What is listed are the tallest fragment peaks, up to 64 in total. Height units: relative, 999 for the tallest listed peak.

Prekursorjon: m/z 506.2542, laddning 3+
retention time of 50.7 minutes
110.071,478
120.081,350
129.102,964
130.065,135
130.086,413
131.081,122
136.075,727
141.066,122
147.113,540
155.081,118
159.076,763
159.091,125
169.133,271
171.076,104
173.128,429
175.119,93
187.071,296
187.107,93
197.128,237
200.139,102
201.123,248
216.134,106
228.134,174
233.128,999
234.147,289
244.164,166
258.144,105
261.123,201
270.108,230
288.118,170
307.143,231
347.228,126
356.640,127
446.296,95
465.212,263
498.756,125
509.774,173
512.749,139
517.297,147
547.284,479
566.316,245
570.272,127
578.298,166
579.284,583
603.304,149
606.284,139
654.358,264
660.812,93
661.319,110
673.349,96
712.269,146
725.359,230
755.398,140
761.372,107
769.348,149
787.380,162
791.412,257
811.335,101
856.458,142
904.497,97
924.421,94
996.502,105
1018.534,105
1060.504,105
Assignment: VPYPGM[+15.9949]TGHDVLSK
Confidence: 99%
Lower-ranked matches: none
Calculated monoisotopic mass: 1515.7392 Da
Precursor mass error: +1.1 ppm
Matched intensity: 40%
Backbone bonds with an ion: 9 of 13
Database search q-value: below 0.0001
Protein: Tyrosine-protein kinase (MEDL_53516, A0A8S3U615)
Location: 545-558
Species: Mytilus edulis
Marked peaks: 129.102 [y1-H2O] | 136.075 [imm Y] | 579.284 [y11^2] | 147.113 [y1] | 547.284 [y11-CH4SO^2] | 110.071 [imm H] | 130.086 [y1-NH3] | 234.147 [y2] | 169.133 [a2] | 197.128 [b2] | 856.458 [y8] | 755.398 [y7] | 570.272 [y11-H2O^2] | 347.228 [y3] | 661.319 [y12^2 13C] | 216.134 [y2-H2O] | 1060.504 [y10] | 446.296 [y4] | 660.812 [y12^2]
Another precursor seems to contribute: DATVLNIHHGIAEK (3+), giving 187.071 [b2] | 288.118 [b3] | 517.297 [y5] | 654.358 [y6] | 791.412 [y7] | 904.497 [y8] | 1018.534 [y9]

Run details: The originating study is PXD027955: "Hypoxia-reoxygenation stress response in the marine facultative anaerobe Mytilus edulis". Biological source: Mytilus edulis. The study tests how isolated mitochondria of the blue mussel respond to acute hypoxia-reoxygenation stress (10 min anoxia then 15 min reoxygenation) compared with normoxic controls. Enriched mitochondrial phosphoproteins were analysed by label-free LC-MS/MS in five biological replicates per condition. The sample: material: digestive gland mitochondria; extract: phosphoprotein enrichment; treatment: hypoxia-reoxygenation (10 min anoxia, 15 min reoxygenation). For digestion, trypsin was used. The spectra were recorded on Q Exactive.